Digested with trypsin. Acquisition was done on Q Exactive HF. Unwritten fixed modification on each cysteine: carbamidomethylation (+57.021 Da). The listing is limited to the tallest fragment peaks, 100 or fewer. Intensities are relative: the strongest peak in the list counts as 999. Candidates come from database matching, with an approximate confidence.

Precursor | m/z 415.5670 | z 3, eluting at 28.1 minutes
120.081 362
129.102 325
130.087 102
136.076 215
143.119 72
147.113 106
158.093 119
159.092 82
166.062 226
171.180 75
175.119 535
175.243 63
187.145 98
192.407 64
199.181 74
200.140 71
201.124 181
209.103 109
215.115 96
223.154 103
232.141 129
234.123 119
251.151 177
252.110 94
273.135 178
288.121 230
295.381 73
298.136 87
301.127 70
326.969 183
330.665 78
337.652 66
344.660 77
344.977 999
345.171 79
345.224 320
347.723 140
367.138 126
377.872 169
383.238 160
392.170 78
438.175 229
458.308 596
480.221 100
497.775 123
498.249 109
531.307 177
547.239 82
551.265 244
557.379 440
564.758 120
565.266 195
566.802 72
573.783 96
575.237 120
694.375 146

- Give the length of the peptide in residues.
  11 residues.

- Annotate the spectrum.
  y1-NH3: 158.093
y1: 175.119
y2-NH3: 215.115
a2: 223.154
y2: 232.141
b2: 251.151
b6++: 344.660
y3: 345.224
y6++: 347.723
internal HND: 367.138
y10+++: 377.872
y7++: 383.238
internal HNDA: 438.175
y4: 458.308
b4: 480.221
y9++: 497.775
b5: 551.265
y5: 557.379

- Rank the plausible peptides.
  LHNDAHVILGR (confidence 0.99)